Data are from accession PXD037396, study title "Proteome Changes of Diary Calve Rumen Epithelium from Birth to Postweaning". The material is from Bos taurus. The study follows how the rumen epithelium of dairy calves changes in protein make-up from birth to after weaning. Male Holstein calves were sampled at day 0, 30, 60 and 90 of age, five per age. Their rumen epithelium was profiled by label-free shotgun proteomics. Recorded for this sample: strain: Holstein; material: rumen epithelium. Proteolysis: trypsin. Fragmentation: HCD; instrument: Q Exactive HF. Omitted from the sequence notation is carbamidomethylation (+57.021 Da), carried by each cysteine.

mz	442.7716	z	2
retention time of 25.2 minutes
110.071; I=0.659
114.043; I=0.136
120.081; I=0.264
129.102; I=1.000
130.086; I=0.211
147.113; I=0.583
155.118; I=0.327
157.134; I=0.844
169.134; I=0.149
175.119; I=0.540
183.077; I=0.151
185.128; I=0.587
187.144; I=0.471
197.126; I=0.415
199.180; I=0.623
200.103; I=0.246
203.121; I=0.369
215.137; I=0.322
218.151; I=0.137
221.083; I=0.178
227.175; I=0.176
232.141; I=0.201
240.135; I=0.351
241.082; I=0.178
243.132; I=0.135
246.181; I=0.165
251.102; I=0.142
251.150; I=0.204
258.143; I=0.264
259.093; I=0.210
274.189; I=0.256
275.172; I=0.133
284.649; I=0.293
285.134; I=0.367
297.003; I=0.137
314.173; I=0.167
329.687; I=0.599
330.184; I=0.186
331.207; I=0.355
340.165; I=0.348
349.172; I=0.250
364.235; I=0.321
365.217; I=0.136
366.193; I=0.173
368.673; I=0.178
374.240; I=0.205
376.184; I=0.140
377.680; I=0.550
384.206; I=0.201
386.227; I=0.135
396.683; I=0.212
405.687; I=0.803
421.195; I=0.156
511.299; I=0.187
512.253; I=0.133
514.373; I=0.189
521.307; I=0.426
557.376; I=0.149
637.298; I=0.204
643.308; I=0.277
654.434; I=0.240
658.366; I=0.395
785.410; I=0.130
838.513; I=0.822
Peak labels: y1 +K at 147.113, y2 +Q at 275.172, y3 +V at 374.240, y4 +F at 521.307, y5 +H at 658.366, y5++ at 329.687, y6++ +L at 386.227, b2 +LL at 227.175, b3 +H at 364.235, b4 +F at 511.299, y1-H2O at 129.102, y1-NH3 at 130.086, y2-NH3 at 258.143, a2 at 199.180, imm H at 110.071, imm F at 120.081
ID: LLHFVQK
Posterior probability: 99%
PTMs: none; Mass error: +0.8 ppm; Share of listed intensity explained: 31%; Bond coverage: 6 of 6; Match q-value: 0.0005; Protein match: Prostamide/prostaglandin F synthase (PRXL2B, Q58CY6); Taxon: Bos taurus; Observed mass: 883.529 Da; Peptide ends: one end was not made by the enzyme